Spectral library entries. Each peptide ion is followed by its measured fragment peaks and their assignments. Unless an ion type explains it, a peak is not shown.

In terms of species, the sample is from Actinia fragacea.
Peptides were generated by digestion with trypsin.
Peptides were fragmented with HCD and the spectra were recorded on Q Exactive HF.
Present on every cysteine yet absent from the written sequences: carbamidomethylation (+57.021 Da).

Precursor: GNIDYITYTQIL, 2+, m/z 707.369
[101.072, 32] [immonium Q]|[132.102, 44] [y1]|[136.076, 58] [immonium Y]|[155.046, 17] [b2-NH3]|[172.072, 100] [b2]|[245.187, 51] [y2]|[257.162, 20] [a3]|[268.130, 9] [b3-NH3]|[285.156, 30] [b3]|[343.198, 25] [int TQI]|
[348.156, 22] [int TYT-H2O]|[355.235, 21] [y3-H2O]|[360.192, 11] [int YIT-H2O]|[366.167, 12] [int TYT]|[373.245, 7] [y3]|[375.167, 15] [int YTQ-H2O]|[378.202, 9] [int YIT]|[383.157, 20] [b4-NH3]|[392.182, 20] [int IDY]|[393.177, 25] [int YTQ]|
[400.184, 29] [b4]|[474.293, 9] [y4]|[493.230, 7] [int DYIT]|[494.226, 32] [int TYTQ]|[506.262, 9] [int YTQI]|[535.252, 12] [a5]|[546.220, 23] [b5-NH3]|[563.246, 47] [b5]|[648.336, 9] [a6]|[659.302, 14] [b6-NH3]|
[676.330, 24] [b6]|[759.364, 8] [b7-H2O]|[760.360, 10] [b7-NH3]|[777.378, 12] [b7]|[922.430, 8] [b8-H2O]|[923.422, 7] [b8-NH3]
How sure: 99%

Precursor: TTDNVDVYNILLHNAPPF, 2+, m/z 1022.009
[110.072, 4] [immonium H]|[136.075, 5] [immonium Y]|[175.107, 4] [a2]|[185.091, 5] [b2-H2O]|[203.102, 5] [b2]|[214.118, 3] [int NV]|[230.076, 7] [int DN]|[263.138, 35] [y2]|[278.112, 3] [int YN]|[360.190, 100] [y3]|
[414.162, 4] [b4-H2O]|[431.229, 4] [y4]|[432.169, 5] [b4]|[514.212, 8] [b5-NH3]|[531.237, 11] [b5]|[646.265, 7] [b6]|[682.326, 9] [y6]|[745.340, 4] [b7]|[1298.682, 6] [y11]|[1512.776, 6] [y13]|
[1612.796, 8] [b14]|[1613.786, 11] [b14+i]|[1655.825, 4] [a15]|[1683.831, 16] [b15]
How sure: 99%

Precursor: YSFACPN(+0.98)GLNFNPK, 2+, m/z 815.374
[120.081, 57] [immonium F]|[129.103, 10] [y1-H2O]|[130.087, 6] [y1-NH3]|[133.043, 23] [immonium C(cam)]|[136.076, 36] [immonium Y]|[147.113, 13] [y1]|[219.114, 5] [int FA]|[223.108, 7] [a2]|[228.135, 5] [int LN]|[232.075, 6] [int AC]|
[233.093, 7] [b2-H2O]|[234.124, 8] [int NF-CO]|[235.108, 8] [int SF]|[244.166, 11] [y2]|[251.103, 13] [b2]|[262.119, 9] [int NF]|[306.146, 8] [int SFA]|[358.209, 7] [y3]|[376.163, 4] [int NFN]|[379.144, 9] [int FAC]|
[380.161, 31] [b3-H2O]|[398.172, 15] [b3]|[441.214, 6] [a4]|[469.208, 15] [b4]|[501.257, 15] [y9^2]|[505.278, 5] [y4]|[581.270, 9] [y10^2]|[619.321, 8] [y5]|[644.307, 5] [int PN(+0.98)GLNF]|[789.425, 20] [y7]|
[904.453, 20] [y8]|[984.487, 10] [y9-NH3]|[1001.505, 100] [y9]|[1144.518, 4] [y10-NH3]|[1161.544, 16] [y10]|[1232.570, 10] [y11]
How sure: 99%

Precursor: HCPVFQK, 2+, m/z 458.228
[101.071, 16] [immonium Q]|[110.071, 100] [immonium H]|[120.081, 44] [immonium F]|[129.102, 87] [y1-H2O]|[130.086, 35] [y1-NH3]|[133.043, 6] [immonium C(cam)]|[147.112, 38] [y1]|[169.133, 11] [int PV-CO]|[197.128, 14] [int PV]|[257.160, 8] [y2-H2O]|
[258.090, 7] [int CP]|[258.144, 24] [y2-NH3]|[270.101, 9] [a2]|[275.170, 11] [y2]|[276.134, 10] [int FQ]|[298.096, 83] [b2]|[344.196, 6] [int PVF]|[357.157, 18] [int CPV]|[422.238, 17] [y3]|[472.254, 7] [int PVFQ]|
[494.216, 28] [b4]|[504.224, 7] [int CPVF]|[601.331, 8] [y5-NH3]|[613.289, 6] [a5]|[618.358, 36] [y5]|[641.283, 17] [b5]|[761.364, 5] [y6-NH3]|[769.349, 7] [b6]|[778.387, 14] [y6]
How sure: 98%

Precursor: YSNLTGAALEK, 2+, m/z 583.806
[129.102, 8] [y1-H2O]|[130.086, 5] [y1-NH3]|[136.075, 100] [immonium Y]|[141.066, 1] [int TG-H2O]|[147.112, 8] [y1]|[159.076, 1] [int TG]|[185.128, 1] [int AL]|[200.102, 3] [int GAA]|[200.139, 8] [int NL-CO]|[202.082, 7] [int SN]|
[215.138, 3] [int LT]|[223.107, 19] [a2]|[228.134, 4] [int NL]|[230.113, 3] [int TGA]|[233.092, 2] [b2-H2O]|[243.133, 2] [int LE]|[251.102, 10] [b2]|[258.143, 5] [y2-H2O]|[276.155, 6] [y2]|[301.149, 5] [int TGAA]|
[315.165, 2] [int SNL]|[347.134, 5] [b3-H2O]|[365.144, 10] [b3]|[389.239, 6] [y3]|[450.231, 2] [a4]|[460.274, 6] [y4]|[478.228, 1] [b4]|[531.312, 4] [y5]|[588.334, 15] [y6]|[671.367, 1] [y7-H2O]|
[689.381, 30] [y7]|[802.468, 7] [y8]|[899.479, 2] [y9-NH3]|[916.508, 10] [y9]|[985.524, 2] [y10-H2O]|[986.511, 4] [y10-NH3]|[1003.537, 10] [y10]
How sure: 99%